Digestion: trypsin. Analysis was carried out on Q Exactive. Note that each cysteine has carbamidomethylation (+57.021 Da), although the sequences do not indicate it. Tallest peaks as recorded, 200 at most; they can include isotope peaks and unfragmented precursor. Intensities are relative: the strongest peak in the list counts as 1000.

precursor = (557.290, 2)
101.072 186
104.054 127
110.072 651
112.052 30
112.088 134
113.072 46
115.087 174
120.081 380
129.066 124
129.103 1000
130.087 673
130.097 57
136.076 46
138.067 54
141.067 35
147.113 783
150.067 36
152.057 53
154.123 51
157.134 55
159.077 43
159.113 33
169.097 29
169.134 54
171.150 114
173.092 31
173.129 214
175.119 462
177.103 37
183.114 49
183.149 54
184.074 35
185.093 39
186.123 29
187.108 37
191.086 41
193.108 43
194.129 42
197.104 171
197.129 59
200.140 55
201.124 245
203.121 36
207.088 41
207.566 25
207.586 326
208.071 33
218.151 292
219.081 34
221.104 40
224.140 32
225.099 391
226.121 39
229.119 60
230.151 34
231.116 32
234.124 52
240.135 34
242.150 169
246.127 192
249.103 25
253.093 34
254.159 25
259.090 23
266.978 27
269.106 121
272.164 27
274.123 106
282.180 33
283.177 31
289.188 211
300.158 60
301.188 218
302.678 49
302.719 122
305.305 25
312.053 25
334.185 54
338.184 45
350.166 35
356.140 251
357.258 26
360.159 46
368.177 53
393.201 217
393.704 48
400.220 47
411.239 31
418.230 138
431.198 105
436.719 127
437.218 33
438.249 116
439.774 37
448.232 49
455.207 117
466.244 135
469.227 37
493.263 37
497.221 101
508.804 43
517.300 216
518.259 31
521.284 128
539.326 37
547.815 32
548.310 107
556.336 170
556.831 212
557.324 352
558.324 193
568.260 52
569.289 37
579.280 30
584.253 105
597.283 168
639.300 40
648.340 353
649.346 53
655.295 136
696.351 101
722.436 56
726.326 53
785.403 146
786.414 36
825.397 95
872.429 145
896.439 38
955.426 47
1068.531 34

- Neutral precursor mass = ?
  1112.565 Da. Working: subtract the proton mass 1.00728 from the m/z, then multiply by 2.

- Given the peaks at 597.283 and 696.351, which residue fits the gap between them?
  Taking the difference yields 99.068, in agreement with valine (V), residue mass 99.068.

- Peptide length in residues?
  11 residues.

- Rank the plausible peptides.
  {"GALSHMVEAAK": "almost certain"}

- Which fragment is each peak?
  101.072 → a2
104.054 → M immonium
110.072 → H immonium
129.066 → b2
129.103 → y1-H2O
130.087 → y1-NH3
147.113 → y1
197.104 → internal SH-CO
200.140 → y2-H2O
201.124 → y2-NH3
203.121 → internal MV-CO
207.088 → internal SH-H2O
218.151 → y2
224.140 → b3-H2O
225.099 → internal SH
229.119 → internal VE
231.116 → internal MV
242.150 → b3
269.106 → internal HM
272.164 → y3-NH3
289.188 → y3
300.158 → internal VEA
338.184 → internal LSH
356.140 → internal SHM
360.159 → internal MVE
368.177 → internal HMV
393.201 → y7^2
393.704 → y7^2 iso1
400.220 → y4-H2O
418.230 → y4
431.198 → internal MVEA
436.719 → y8^2
437.218 → y8^2 iso1
438.249 → a5
448.232 → b5-H2O
455.207 → internal SHMV
466.244 → b5
469.227 → internal LSHM
493.263 → y9^2
497.221 → internal HMVE
517.300 → y5
569.289 → a6
579.280 → b6-H2O
597.283 → b6
648.340 → y6
649.346 → y6 iso1
696.351 → b7
785.403 → y7
825.397 → b8
872.429 → y8
896.439 → b9

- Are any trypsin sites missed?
  No.

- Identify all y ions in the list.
  y1, y2, y3, y4, y5, y6, y7, y8 and y9.

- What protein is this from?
  5-methyltetrahydropteroyltriglutamate--homocysteine S-methyltransferase (met-8, Q1K5P6), residues 749 to 759.